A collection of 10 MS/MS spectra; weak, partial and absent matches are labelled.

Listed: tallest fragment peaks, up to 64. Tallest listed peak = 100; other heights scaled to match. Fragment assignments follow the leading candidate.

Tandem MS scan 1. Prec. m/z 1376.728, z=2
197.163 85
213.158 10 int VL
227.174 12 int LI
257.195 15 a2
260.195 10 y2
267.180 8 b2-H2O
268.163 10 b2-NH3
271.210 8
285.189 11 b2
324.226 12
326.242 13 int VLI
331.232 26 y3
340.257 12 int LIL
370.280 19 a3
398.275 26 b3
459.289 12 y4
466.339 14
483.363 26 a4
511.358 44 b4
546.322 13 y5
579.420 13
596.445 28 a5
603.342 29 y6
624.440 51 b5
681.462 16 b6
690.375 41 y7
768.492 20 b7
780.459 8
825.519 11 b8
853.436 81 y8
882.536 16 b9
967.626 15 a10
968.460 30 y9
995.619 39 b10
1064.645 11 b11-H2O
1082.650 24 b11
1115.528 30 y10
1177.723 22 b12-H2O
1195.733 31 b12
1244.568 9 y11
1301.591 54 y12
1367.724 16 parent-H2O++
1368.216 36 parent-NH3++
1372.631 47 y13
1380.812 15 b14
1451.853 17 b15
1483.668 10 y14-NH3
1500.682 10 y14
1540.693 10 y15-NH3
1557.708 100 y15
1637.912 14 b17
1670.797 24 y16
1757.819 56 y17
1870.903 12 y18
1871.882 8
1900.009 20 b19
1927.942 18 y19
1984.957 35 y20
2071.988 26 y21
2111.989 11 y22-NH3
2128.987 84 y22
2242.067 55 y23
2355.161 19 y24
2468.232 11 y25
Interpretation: [+57.0215]-KVLILGSGGLSIGQAGEFDYSGSQAIK
Certainty: 75%

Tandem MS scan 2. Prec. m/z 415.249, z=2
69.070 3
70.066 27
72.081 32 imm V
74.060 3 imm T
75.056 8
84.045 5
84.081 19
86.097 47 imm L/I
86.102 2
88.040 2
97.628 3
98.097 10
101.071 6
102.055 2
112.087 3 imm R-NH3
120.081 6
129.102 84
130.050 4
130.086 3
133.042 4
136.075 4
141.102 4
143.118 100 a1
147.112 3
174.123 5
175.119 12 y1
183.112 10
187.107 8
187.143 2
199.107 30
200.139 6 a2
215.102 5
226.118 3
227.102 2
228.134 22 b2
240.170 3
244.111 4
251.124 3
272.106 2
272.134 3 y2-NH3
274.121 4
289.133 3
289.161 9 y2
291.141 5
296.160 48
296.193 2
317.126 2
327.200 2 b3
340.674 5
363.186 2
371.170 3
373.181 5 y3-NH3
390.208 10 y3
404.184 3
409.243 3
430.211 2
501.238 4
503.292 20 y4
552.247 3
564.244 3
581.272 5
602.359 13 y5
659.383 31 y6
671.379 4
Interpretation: [+57.0215]-IGVITNR
Certainty: 85%
From protein: Small ribosomal subunit protein eS4, X isoform (RPS4X, P62701) | Order taken from the database: none

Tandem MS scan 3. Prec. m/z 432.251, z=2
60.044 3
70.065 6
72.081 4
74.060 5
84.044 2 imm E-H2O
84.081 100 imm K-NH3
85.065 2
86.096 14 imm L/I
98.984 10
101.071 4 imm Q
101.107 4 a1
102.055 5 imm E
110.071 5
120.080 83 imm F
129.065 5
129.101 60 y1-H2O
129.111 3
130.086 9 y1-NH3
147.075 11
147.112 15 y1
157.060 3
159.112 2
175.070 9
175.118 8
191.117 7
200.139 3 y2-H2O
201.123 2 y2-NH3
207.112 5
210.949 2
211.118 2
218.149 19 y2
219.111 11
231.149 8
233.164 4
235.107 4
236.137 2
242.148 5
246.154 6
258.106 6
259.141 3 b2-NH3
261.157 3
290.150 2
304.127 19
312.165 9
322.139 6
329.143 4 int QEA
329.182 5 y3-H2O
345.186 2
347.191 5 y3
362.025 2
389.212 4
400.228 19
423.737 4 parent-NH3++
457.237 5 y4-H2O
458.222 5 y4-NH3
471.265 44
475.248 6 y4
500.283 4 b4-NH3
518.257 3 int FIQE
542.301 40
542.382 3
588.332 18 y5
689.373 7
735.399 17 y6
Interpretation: KFIQEAK
Certainty: 99%
Peptide ends: one end was not made by the enzyme | Order taken from the database: none

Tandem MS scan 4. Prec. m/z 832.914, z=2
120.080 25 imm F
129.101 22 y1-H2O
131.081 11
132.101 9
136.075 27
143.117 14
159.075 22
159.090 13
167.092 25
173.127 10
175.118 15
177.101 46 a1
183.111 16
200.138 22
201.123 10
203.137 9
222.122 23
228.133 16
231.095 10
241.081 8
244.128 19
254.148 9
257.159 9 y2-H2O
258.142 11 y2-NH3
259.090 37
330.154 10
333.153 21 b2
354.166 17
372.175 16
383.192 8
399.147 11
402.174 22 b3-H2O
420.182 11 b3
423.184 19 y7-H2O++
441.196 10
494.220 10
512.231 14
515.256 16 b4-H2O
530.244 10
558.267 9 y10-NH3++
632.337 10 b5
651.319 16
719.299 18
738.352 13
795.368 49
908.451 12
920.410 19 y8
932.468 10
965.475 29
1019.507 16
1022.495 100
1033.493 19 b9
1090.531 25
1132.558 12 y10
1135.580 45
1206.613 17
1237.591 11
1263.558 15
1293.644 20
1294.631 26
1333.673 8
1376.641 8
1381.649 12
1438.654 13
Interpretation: [+57.0215]-FQSIVIGC[+57.0215]ALEDQK
Certainty: 40%

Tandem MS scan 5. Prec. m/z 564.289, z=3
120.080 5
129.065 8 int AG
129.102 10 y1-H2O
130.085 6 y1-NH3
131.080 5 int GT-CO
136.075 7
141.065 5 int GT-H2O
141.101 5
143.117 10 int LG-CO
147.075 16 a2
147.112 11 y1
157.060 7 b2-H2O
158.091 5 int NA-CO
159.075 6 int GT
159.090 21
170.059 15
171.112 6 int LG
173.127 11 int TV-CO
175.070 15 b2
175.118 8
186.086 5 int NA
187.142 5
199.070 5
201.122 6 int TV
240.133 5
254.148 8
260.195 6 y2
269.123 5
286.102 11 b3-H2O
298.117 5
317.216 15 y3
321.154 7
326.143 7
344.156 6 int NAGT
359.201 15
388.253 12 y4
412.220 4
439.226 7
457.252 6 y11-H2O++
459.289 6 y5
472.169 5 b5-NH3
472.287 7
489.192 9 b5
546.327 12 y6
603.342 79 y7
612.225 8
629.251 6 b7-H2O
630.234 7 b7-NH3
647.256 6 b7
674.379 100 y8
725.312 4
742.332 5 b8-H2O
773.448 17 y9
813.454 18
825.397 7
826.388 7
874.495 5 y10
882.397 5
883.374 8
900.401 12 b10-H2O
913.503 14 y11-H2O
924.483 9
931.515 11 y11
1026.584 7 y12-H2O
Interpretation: SSENAGTLGTVAGSAAGLK
Certainty: 99%
From protein: Multifunctional protein CAD (CAD, P27708) | Peptide ends: one end was not made by the enzyme | Order taken from the database: E3-A5, G6-T7

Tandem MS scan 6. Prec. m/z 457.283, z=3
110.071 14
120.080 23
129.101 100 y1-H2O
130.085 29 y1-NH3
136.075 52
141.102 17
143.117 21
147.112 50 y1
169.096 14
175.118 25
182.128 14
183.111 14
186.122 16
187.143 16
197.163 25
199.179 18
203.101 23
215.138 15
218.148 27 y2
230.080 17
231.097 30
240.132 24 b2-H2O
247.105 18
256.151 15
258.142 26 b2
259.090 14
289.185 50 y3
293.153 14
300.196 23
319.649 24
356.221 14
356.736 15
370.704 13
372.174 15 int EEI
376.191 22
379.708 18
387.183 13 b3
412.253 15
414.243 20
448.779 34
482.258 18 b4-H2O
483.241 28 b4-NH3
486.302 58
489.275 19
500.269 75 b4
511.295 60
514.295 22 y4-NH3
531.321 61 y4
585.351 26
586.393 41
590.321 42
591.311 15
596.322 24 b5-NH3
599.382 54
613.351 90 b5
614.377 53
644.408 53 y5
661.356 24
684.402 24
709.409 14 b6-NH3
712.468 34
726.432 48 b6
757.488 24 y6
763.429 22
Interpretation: KEEILLIK[+114.0317]AAK
Certainty: 90%
From protein: Multifunctional protein CAD (CAD, P27708) | Order taken from the database: K1-E2

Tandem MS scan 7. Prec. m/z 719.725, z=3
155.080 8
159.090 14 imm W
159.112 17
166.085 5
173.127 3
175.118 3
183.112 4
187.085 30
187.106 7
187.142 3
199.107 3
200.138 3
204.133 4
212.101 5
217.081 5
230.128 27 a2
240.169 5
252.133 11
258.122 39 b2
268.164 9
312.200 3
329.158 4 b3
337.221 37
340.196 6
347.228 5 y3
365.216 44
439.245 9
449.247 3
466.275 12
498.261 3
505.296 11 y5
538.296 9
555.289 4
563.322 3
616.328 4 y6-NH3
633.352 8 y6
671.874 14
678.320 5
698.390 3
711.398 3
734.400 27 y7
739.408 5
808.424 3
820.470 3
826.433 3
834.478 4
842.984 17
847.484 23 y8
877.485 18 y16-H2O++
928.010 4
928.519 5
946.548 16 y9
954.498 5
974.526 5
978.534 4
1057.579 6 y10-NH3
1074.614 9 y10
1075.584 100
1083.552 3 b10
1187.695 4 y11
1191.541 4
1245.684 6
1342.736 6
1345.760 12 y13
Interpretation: AWAGSPK[+114.0317]GTIQVITQGTSLK
Certainty: 90%
From protein: D-3-phosphoglycerate dehydrogenase (PHGDH, O43175) | Order taken from the database: A1-W2, G4-K7, G8-T9, G16-T17, S18-K20

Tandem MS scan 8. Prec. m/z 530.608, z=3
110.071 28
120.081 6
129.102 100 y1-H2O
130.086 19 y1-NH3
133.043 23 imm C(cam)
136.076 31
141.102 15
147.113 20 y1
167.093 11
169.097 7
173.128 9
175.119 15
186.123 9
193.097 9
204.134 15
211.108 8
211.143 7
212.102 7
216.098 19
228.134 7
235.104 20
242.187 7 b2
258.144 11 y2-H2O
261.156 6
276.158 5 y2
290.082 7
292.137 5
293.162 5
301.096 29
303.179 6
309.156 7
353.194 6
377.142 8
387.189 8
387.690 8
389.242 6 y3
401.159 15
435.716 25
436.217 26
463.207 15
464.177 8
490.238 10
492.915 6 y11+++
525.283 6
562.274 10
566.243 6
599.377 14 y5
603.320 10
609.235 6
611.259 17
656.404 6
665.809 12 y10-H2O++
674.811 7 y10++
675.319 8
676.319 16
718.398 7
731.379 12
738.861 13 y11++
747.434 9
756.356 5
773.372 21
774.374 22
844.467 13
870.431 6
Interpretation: LKEC[+57.0215]C[+57.0215]DK[+57.0215]PLLEK
Certainty: 15%
Other contenders: LKE[+57.0215]C[+57.0215]C[+57.0215]DKPLLEK (10%); LKEC[+57.0215]C[+57.0215]D[+57.0215]KPLLEK (10%)
Localization is not certain.

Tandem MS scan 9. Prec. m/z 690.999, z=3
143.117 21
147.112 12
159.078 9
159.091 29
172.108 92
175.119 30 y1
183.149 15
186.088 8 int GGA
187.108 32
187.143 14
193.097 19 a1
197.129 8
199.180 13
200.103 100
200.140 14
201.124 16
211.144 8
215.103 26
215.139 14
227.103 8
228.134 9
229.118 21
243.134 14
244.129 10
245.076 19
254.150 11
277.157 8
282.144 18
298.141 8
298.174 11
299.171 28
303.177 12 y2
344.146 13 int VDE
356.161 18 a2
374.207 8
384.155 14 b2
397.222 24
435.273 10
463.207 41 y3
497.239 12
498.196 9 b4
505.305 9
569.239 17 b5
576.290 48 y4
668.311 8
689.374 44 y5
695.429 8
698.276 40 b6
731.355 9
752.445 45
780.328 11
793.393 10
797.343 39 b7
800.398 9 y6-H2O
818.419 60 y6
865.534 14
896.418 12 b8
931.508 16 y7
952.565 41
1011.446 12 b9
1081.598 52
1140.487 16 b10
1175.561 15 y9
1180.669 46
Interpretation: [+57.0215]-YYGGAEVVDEIELLC[+57.0215]QR
Certainty: 65%

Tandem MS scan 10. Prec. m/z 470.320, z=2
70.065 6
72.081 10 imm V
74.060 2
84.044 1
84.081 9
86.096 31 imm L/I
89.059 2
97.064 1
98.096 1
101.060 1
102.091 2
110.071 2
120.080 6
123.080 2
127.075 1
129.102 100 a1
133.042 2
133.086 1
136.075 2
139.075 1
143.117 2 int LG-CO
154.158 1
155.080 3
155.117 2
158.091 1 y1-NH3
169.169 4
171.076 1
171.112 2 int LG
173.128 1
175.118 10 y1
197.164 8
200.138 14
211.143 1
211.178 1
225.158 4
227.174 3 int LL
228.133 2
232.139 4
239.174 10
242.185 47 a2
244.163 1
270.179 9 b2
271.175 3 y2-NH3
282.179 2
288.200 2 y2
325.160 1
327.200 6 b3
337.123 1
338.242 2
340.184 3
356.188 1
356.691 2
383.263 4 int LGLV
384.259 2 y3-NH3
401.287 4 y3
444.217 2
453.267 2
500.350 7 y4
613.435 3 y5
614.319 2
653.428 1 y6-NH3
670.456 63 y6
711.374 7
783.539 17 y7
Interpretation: [+57.0215]-VLGLVLLR
Certainty: 85%
Order taken from the database: none

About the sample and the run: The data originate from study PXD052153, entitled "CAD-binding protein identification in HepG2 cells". Sampled organism(s): Homo sapiens. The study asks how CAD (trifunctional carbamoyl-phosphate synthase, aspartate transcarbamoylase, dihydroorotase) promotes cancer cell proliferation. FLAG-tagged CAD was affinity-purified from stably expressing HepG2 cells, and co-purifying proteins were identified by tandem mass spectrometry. Sample details: strain: HepG2; material: cell lysate; genotype: stable expression of FLAG-tagged CAD; treatment: pull-down with bait FLAG-CAD; extract: anti-FLAG M2 affinity purification, on-bead tryptic digest. Protease used: trypsin. Instrument: Q Exactive; fragmentation: HCD.